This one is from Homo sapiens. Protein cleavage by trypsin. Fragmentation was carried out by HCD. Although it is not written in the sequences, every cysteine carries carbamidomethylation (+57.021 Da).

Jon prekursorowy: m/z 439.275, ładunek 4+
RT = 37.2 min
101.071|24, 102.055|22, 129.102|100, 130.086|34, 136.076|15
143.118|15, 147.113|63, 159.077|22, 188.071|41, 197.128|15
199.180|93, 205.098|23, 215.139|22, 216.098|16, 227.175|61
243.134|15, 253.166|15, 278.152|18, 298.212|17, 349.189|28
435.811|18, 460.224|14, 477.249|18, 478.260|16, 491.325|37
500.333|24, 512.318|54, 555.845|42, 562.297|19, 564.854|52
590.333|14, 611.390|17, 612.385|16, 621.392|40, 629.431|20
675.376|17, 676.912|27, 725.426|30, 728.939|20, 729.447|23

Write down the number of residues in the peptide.
Residues: 15.

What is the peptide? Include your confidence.
LLASQLEEIKLQIKK [0.99]

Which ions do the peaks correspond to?
147.113 -> y1 | 629.431 -> y5 | 435.811 -> y7²⁺ | 500.333 -> y8²⁺ | 564.854 -> y9²⁺ | 621.392 -> y10²⁺ | 728.939 -> y12²⁺ | 227.175 -> b2 | 298.212 -> b3 | 129.102 -> y1-H2O | 130.086 -> y1-NH3 | 491.325 -> y8-H2O²⁺ | 555.845 -> y9-H2O²⁺ | 612.385 -> y10-H2O²⁺ | 676.912 -> y11-NH3²⁺ | 199.180 -> a2 | 159.077 -> internal AS | 215.139 -> internal LE-CO | 216.098 -> internal SQ | 243.134 -> internal LE | 101.071 -> Q immonium | 102.055 -> E immonium | 729.447 -> y12²⁺ M+1